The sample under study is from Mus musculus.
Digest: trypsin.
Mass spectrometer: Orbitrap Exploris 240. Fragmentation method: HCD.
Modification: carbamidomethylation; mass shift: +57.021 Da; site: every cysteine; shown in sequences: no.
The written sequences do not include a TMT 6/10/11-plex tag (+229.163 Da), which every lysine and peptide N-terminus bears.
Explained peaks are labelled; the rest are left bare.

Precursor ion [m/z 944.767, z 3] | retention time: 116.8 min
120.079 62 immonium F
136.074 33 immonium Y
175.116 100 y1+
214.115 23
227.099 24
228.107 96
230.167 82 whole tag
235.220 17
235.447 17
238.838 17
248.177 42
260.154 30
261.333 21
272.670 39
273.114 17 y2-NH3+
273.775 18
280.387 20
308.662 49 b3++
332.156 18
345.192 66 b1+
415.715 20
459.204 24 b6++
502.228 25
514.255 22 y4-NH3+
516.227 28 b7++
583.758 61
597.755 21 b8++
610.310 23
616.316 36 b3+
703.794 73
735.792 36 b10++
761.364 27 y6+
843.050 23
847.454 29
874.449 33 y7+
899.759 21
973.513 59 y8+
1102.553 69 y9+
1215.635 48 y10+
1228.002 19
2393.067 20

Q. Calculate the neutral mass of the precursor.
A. Result 2831.279 Da; calc: (m/z − 1.00728) × 3.

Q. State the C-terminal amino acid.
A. R, that is, arginine.

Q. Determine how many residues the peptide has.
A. Its length is 21 residues.

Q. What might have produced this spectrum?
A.
1. N[Deamidated]RN[Deamidated]GDENYM[Oxidation]EFLEVLTEQLDR, probability 99%

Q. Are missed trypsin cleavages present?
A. The chain stayed uncut after R2, which makes 1.

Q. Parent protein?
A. Solute carrier family 12 member 5 (Slc12a5, Q91V14), residues 1102 to 1122.

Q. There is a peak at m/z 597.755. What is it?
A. m/z 597.755 is due to b8++, that is, the first 8 residues (NRNGDENY), charge 2+.